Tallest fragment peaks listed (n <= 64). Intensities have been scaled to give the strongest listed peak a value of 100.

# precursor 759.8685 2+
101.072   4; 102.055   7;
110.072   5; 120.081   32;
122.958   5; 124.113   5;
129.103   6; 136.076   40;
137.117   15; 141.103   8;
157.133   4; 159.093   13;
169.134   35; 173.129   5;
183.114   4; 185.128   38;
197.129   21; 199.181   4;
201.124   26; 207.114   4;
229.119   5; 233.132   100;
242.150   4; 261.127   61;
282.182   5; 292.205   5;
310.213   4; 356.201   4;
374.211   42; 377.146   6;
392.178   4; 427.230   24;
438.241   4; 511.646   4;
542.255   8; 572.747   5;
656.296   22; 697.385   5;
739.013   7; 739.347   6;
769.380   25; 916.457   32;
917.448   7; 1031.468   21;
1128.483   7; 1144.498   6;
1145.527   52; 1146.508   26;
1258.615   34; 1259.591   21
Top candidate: M[Oxidation]LLNDFLNDQNR[Label:13C(6)15N(4)]
Est. probability: 0.99
Modifications: oxidation on M1 and a heavy SILAC label on R12
Formula: C57[13C]6H101N15[15N]4O22S
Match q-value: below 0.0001
Precursor neutral mass: 1517.722 Da
Labelled peaks:
y1	185.128
y3	427.230
y4	542.255
y5	656.296
y6	769.380
y7	916.457
y8	1031.468
y9	1145.527
y10	1258.615
b2	261.127
b3	374.211
y9-NH3	1128.483
b2-CH4SO	197.129
b3-CH4SO	310.213
b3-H2O	356.201
a2	233.132
internal NDF	377.146
Q immonium	101.072
F immonium	120.081

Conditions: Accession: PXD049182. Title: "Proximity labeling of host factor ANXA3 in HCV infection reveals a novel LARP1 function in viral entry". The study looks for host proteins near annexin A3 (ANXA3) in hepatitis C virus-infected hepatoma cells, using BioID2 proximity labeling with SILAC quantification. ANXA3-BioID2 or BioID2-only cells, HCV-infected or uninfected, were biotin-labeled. The sample: organism: Homo sapiens; hepatitis C virus; strain: Huh7.5; material: cell lysate streptavidin pull-down; extract: biotinylated proteins, streptavidin enrichment, in-gel trypsin digest. enzyme=trypsin. Peptides were fragmented with HCD and the spectra were recorded on Q Exactive.